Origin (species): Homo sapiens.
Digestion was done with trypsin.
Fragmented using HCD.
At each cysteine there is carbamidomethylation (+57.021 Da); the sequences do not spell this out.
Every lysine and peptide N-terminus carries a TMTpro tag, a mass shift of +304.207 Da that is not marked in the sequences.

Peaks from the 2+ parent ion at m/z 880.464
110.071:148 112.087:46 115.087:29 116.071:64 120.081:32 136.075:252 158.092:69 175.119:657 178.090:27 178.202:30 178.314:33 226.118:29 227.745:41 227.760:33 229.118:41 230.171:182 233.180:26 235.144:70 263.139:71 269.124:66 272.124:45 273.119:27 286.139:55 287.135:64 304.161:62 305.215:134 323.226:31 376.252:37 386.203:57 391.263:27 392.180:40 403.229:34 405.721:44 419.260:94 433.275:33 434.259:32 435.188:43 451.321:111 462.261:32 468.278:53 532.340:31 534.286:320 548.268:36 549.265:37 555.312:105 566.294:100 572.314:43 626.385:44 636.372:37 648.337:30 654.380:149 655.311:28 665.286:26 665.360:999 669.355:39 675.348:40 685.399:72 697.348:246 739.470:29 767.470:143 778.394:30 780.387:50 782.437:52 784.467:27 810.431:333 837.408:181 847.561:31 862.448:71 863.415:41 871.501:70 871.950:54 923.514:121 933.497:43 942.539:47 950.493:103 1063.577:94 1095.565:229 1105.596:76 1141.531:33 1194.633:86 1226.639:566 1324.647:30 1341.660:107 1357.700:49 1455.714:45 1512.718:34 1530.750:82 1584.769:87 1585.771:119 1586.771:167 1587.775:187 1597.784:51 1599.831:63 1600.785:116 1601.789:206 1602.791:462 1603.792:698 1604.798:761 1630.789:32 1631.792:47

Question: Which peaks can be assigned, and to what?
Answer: 175.12 [y1 +R], 304.16 [y2 +E], 403.23 [y3 +V], 566.29 [y4 +Y], 665.36 [y5 +V], 780.39 [y6 +D], 837.41 [y7 +G], 950.49 [y8 +I], 1063.58 [y9 +L], 1226.64 [y10 +Y], 1341.66 [y11 +D], 419.26 [b1 +N], 534.29 [b2 +D], 697.35 [b3 +Y], 810.43 [b4 +L], 923.51 [b5 +I], 1095.57 [b7 +GD], 1194.63 [b8 +V], 1357.70 [b9 +Y], 158.09 [y1-NH3], 287.14 [y2-NH3], 386.20 [y3-NH3], 549.27 [y4-NH3], 648.34 [y5-NH3], 1324.65 [y11-NH3], 391.26 [a1], 669.36 [a3], 782.44 [a4], 871.95 [precursor-NH3 2+], 229.12 [int. VE], 235.14 [int. VY-CO], 263.14 [int. VY], 272.12 [int. GDV], 286.14 [int. IGD], 392.18 [int. DYL], 435.19 [int. GDVY], 112.09 [Imm-R-NH3], 136.08 [Imm-Y], 305.22 [whole tag]

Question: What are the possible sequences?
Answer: NDYLIGDVYVER
How sure: 99%
Next best: none found

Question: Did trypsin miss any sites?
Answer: None present.

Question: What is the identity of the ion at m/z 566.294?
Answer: m/z 566.294 is labelled y4, which refers to the last 4 residues (YVER), charge 1+.